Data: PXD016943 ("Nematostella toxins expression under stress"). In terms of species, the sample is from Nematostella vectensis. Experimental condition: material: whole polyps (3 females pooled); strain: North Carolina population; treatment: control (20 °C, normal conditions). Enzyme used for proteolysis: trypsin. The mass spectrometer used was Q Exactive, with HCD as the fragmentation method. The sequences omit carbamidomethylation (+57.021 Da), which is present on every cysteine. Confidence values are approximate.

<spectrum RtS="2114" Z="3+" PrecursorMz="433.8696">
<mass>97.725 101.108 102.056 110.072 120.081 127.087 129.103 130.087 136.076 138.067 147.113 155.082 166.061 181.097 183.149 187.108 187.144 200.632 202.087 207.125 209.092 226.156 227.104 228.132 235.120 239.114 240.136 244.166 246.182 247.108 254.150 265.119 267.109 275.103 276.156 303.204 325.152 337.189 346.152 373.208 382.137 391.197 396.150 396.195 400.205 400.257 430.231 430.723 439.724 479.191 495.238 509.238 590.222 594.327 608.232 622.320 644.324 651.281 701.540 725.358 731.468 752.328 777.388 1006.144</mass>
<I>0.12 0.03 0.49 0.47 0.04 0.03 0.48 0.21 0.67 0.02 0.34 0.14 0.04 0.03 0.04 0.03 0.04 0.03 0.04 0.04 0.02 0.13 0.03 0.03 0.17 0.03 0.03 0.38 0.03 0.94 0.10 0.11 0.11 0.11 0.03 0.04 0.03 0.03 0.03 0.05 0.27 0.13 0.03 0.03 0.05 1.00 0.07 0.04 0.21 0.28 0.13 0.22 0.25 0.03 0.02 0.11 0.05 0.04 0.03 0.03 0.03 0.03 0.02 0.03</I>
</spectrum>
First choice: EYEPHEDPGVK
Estimated confidence: 99%
Also possible: nothing close
Modified residues: none
Molecular formula: C57H82N14O21
Calculated mass: 1298.5779 Da
Precursor error: +7.0 ppm
Share of listed intensity explained: 65%
Backbone bonds with an ion: 7 of 10
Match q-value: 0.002
Protein's organism: Nematostella vectensis
Neutral mass: 1298.587 Da
Fragment matches:
101.108	immonium K
102.056	a1
110.072	immonium H
127.087	PG-28 internal
129.103	y1-18
130.087	y1-17
136.076	immonium Y
147.113	y1
155.082	PG internal
200.632	y4^2+
207.125	PH-28 internal
209.092	EP-18 internal
227.104	EP internal
235.120	PH internal
239.114	HE-28 internal
246.182	y2
254.150	PGV internal
265.119	a2
267.109	HE internal
275.103	b2-18
303.204	y3
382.137	HED internal
391.197	y7^2+
400.257	y4
430.723	y8-18^2+
439.724	y8^2+
479.191	PHED internal
495.238	y9-18^2+
644.324	y6